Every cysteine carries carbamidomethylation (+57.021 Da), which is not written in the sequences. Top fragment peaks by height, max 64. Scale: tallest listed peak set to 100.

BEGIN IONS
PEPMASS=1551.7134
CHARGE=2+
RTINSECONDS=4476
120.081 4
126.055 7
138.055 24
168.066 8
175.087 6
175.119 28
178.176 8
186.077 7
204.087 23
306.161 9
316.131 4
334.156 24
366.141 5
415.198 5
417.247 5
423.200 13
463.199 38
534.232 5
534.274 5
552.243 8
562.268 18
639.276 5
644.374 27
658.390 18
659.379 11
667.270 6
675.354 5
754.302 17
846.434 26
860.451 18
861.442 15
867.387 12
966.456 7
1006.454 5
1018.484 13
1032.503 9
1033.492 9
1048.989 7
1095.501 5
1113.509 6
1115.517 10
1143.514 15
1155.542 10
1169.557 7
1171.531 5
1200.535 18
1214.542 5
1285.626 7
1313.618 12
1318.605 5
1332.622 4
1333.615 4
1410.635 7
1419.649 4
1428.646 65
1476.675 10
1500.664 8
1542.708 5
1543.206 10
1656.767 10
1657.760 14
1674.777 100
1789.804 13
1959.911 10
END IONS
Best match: FWEVISDEHGIDPTGSYHGDSDLQLER [uncertain, 55%]; or FWEVISDEHGIDPTGTYHGDSDLQLDR [outside chance, 35%]
The evidence is split between these peptides.
Neutral mass: 3101.412 Da
Peak assignments (first sequence): 1674.777 y15 | 1428.646 b12 | 463.199 b3 | 175.119 y1 | 334.156 b2 | 1200.535 b10 | 562.268 b4 | 860.451 y7 | 658.390 y5 | 1143.514 b9 | 1657.760 y15-NH3 | 423.200 int HGID | 1789.804 y16 | 1313.618 b11 | 1476.675 y13 | 1959.911 y18 | 1543.206 precursor-NH3^2 | 1656.767 y15-H2O | 1115.517 a9 | 306.161 a2 | 1032.503 y9 | 1410.635 b12-H2O | 1048.989 y19^2 | 1285.626 a11 | 1169.557 y10 | 1113.509 y20^2 | 675.354 b5 | 415.198 int WEV | 534.274 a4 | 1214.542 y22^2 | 417.247 y3 | 1006.454 b8 | 1542.708 precursor-H2O^2 | 1419.649 y12 | 316.131 int WE | 1333.615 y11+i | 120.081 F immonium | 1332.622 y11

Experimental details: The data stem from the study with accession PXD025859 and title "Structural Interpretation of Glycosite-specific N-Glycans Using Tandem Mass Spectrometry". The study develops StrucGP, an algorithm for interpreting site-specific N-glycan structures on intact glycopeptides from tandem mass spectra. Intact glycopeptides from mouse brain, Drosophila cells and a mixture of four standard glycoproteins were analysed, using different combinations of desalting and enrichment columns and exoglycosidase digestions (sialidase, fucosidase, hexosaminidase, galactosidase) to validate the structure assignments. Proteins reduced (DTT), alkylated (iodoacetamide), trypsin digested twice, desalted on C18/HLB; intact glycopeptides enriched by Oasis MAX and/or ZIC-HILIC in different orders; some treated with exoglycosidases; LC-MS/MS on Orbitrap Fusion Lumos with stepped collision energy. Recorded for this sample: organism: Mus musculus; material: brain; treatment: untreated; extract: MAX glycopeptide enrichment. Proteolytic enzyme: trypsin. Peptides were fragmented with HCD and the spectra were recorded on Orbitrap Fusion Lumos.